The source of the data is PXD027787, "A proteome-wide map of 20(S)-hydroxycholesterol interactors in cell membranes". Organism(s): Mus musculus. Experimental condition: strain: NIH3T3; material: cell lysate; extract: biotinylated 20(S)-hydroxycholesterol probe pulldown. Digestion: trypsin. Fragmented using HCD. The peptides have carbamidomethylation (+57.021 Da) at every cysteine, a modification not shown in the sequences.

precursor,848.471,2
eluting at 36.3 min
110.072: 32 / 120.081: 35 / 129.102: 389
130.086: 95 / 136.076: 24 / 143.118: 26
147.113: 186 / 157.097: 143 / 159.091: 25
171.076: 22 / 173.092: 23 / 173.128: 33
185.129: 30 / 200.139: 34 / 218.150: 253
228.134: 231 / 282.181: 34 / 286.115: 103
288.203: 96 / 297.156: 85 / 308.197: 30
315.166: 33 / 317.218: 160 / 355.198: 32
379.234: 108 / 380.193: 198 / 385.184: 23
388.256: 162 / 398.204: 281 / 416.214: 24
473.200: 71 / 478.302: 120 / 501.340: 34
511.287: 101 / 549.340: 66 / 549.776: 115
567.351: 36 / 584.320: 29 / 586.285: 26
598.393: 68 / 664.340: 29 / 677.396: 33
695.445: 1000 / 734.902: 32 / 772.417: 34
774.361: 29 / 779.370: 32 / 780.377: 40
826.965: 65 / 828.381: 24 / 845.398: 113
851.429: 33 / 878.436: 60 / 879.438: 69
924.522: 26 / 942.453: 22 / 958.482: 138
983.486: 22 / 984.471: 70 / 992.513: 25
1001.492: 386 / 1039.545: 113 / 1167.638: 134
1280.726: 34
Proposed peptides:
  (+43.01)-IASTLKDNDPPIAVAK (90%)
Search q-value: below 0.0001
From protein: Protein disulfide-isomerase A4 (Pdia4, P08003)
Position in protein: 97-112
Residues the ladder does not order: N8-D9
Ions assigned: 129.102 a1, 130.086 y1-NH3, 147.113 y1, 157.097 b1, 185.129 internal IA, 200.139 a2, 218.150 y2, 228.134 b2, 282.181 internal PIA, 297.156 b3-H2O, 308.197 internal PPI, 315.166 b3, 317.218 y3, 379.234 internal PPIA, 388.256 y4, 398.204 b4-H2O, 416.214 b4, 473.200 internal KDND, 478.302 internal PPIAV, 501.340 y5, 511.287 b5-H2O, 549.340 internal PPIAVA, 549.776 b10²⁺, 584.320 y11²⁺, 598.393 y6, 695.445 y7, 734.902 y14²⁺, 772.417 b7, 924.522 y9, 983.486 b9-H2O, 984.471 b9-NH3, 1001.492 b9, 1039.545 y10, 1167.638 y11, 1280.726 y12